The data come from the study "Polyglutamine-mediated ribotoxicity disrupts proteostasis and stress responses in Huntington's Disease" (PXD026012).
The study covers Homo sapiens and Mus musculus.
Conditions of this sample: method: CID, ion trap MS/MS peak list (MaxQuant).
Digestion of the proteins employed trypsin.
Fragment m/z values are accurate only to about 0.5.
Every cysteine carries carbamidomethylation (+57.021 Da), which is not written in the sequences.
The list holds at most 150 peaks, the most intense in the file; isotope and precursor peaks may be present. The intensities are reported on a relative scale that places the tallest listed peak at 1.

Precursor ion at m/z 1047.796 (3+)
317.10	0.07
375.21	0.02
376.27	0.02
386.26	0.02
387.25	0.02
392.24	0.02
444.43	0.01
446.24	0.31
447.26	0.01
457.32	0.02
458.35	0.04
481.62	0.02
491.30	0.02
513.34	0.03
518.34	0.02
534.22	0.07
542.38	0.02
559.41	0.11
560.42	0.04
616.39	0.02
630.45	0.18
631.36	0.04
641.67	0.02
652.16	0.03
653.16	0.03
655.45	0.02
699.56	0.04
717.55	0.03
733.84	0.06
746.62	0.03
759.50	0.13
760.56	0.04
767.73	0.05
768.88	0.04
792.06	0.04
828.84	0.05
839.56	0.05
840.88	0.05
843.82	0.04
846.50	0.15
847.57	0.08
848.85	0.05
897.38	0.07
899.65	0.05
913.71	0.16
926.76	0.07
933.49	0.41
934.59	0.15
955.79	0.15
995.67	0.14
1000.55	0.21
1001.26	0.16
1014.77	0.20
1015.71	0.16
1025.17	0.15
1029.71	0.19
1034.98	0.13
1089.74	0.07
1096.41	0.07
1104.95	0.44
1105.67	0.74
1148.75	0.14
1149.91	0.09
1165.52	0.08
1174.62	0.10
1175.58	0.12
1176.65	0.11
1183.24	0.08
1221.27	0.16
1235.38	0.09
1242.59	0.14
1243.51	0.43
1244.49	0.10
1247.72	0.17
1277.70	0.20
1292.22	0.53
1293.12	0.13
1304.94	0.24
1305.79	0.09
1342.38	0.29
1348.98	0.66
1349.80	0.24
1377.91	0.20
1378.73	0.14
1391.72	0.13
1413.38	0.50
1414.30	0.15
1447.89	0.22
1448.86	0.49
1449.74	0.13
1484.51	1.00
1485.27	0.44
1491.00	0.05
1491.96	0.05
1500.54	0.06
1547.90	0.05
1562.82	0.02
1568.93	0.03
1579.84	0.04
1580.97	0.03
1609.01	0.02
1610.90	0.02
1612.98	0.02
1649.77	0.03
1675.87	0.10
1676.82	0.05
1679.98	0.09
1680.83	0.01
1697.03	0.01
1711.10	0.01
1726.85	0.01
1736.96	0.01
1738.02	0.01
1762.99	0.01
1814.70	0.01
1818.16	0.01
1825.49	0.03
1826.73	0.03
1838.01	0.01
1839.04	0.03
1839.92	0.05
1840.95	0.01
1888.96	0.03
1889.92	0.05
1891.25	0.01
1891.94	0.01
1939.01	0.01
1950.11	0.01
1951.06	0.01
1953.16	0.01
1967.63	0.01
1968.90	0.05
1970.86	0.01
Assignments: 317.10 y3, 446.24 y4, 559.41 y5, 630.45 y6, 759.50 y7, 846.50 y8, 933.49 y9, 1174.62 y11, 733.84 y13^2+, 899.65 y16^2+, 1304.94 y23^2+, 1377.91 y24^2+, 1000.55 y26^3+, 534.22 b4, 1675.87 b14, 1104.95 b18^2+, 1148.75 b19^2+, 1292.22 b22^2+, 1348.98 b23^2+, 1413.38 b24^2+, 1448.86 b25^2+, 1484.51 b26^2+, 447.26 y4 M+1, 560.42 y5 M+1, 760.56 y7 M+1, 847.57 y8 M+1, 934.59 y9 M+1, 1676.82 b14 M+1
First choice: (carb)-VDEFPLCGHM(ox)VSDEYEQLSSEALEAAR (75%); alternatively (carb)-VDEFPLCGH(ox)MVSDEYEQLSSEALEAAR (5%)
Same sequence; the site is what is uncertain.
Neutral mass: 3140.366 Da